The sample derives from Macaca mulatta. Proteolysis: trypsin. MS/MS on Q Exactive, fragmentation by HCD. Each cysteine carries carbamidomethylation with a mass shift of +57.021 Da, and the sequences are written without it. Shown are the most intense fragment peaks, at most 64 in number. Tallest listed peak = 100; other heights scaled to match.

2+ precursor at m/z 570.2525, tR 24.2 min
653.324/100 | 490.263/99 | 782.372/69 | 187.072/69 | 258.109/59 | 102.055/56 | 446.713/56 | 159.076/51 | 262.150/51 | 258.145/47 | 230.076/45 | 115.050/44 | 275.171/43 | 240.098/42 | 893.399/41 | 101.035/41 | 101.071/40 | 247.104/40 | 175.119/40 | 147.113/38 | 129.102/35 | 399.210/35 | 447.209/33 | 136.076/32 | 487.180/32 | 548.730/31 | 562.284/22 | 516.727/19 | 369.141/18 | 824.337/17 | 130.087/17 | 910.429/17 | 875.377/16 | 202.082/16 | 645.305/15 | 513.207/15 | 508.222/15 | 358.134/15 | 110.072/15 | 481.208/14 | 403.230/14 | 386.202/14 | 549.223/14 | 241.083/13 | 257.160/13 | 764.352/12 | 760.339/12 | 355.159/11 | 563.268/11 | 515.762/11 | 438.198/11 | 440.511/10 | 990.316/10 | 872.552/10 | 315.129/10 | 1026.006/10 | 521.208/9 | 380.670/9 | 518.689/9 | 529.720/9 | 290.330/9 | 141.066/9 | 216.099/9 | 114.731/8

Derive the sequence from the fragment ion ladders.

Charge 2+ and m/z 570.2525 put the neutral mass of the precursor at 1138.490 Da.

The y-ion series, read from the C-terminus, with a start of 19.018 (water plus a proton):
y1 147.113: +128.095 = K
y2 275.171: +128.058 = Q
y3 403.230: +128.059 = Q
y4 490.263: +87.033 = S
y5 653.324: +163.061 = Y
y6 782.372: +129.048 = E
y7 910.429: +128.057 = Q
The gap from the last y ion to the whole peptide (MH+) is 229.07, which corresponds to a gap that may be D + N (this step gives no order)

For the b series, read from the N-terminus and start from a proton (1.007):
b1 101.035: +100.028 = G with the terminal +43.01
b2 230.076: +129.041 = E
b3 358.134: +128.058 = Q
b4 487.180: +129.046 = E

Matched peptide: [+43.0058]-GEQEYSQQK. Calculated mass: 1138.489 Da.

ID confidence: 90%
Matched peaks:
653.324,y5
490.263,y4
782.372,y6
258.109,int EQ
102.055,immonium E
446.713,y7-H2O²⁺
258.145,y2-NH3
230.076,b2
275.171,y2
240.098,int EQ-H2O
893.399,y7-NH3
101.035,b1
101.071,immonium Q
147.113,y1
129.102,y1-H2O
447.209,y7-NH3²⁺
136.076,immonium Y
487.180,b4
130.087,y1-NH3
910.429,y7
202.082,a2
358.134,b3
403.230,y3
386.202,y3-NH3
257.160,y2-H2O
764.352,y6-H2O
216.099,int SQ